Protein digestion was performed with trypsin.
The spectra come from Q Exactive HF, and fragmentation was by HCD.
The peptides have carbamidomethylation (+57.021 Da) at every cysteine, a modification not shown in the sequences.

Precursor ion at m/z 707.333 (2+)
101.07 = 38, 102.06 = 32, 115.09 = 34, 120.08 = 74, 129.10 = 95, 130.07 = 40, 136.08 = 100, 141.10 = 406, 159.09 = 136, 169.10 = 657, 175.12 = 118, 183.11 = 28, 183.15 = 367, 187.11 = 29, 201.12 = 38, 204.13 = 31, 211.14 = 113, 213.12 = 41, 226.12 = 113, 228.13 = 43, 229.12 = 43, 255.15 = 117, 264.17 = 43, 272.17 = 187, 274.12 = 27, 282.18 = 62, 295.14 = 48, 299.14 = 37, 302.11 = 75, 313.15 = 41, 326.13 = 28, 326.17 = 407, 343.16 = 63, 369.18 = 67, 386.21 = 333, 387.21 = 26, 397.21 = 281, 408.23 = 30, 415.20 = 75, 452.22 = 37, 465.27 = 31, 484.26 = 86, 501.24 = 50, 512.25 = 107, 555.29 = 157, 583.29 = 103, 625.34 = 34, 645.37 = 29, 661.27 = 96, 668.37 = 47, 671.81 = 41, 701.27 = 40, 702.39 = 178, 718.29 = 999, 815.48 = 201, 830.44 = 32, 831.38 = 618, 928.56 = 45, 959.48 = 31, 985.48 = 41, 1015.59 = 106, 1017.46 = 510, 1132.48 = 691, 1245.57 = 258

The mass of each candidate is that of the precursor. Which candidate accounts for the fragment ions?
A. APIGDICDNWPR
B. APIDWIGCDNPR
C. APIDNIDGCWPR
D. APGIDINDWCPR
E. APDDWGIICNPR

Best fit: B

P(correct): 0.99
Assignments: a_2 at 141.10, W immonium at 159.09, b_2 at 169.10, y_1 at 175.12, PI-CO internal at 183.15, ID-CO internal at 201.12, PI internal at 211.14, ID internal at 229.12, y_2-NH3 at 255.15, b_3-H2O at 264.17, y_2 at 272.17, DW-CO internal at 274.12, b_3 at 282.18, DW internal at 302.11, PID internal at 326.17, y_3-NH3 at 369.18, y_3 at 386.21, b_4 at 397.21, IDW internal at 415.20, y_4 at 501.24, PIDW internal at 512.25, a_5 at 555.29, b_5 at 583.29, PIDWI internal at 625.34, y_5 at 661.27, y_11²⁺ at 671.81, y_6-NH3 at 701.27, y_6 at 718.29, y_7 at 831.38, y_8 at 1017.46, y_9 at 1132.48, y_10 at 1245.57